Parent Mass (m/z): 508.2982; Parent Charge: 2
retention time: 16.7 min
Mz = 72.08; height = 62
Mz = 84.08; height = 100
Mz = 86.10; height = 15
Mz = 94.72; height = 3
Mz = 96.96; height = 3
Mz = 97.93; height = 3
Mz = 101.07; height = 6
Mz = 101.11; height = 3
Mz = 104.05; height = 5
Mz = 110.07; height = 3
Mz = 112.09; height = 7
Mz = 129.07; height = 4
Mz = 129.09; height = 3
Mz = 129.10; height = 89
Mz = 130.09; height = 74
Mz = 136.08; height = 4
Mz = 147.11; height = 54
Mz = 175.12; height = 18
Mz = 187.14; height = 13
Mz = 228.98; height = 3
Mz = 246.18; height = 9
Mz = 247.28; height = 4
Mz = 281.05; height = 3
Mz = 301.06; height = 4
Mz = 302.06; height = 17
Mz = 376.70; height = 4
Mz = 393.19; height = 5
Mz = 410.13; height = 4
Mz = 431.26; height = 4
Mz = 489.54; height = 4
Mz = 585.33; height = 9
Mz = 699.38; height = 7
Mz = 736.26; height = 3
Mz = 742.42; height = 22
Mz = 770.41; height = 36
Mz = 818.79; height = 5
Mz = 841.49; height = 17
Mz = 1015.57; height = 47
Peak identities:
y1 +K: 147.11
y2 +V: 246.18
y5 +GGA: 431.26
b5: 585.33
b7 +GG: 699.38
b8 +A: 770.41
y1-18: 129.10
y1-17: 130.09
b8-18^2: 376.70
a2: 187.14
a8: 742.42
int. GA-28: 101.07
int. GA: 129.07
imm(V): 72.08
imm(K-17): 84.08
imm(L/I): 86.10
imm(K): 101.11
imm(R-17): 112.09
Likeliest peptide: TLRVDGGAVK
Reliability: 0.90
Alternatives: n/a
Modified residues: none; Formula: C43H78N14O14; Precursor mass error: -0.3 ppm; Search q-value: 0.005; From protein: Glycerol kinase (glpK, A0A0B6AVH6); Position in protein: 404-413; Organism: Priestia megaterium; Precursor neutral mass: 1014.582 Da; Order not fixed by the main ion series: T1-D5

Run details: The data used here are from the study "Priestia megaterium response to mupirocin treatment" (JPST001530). The analysed material came from Priestia megaterium NBRC 15308 = ATCC 14581. The proteins underwent trypsin digestion. For these measurements the instrument was Q Exactive.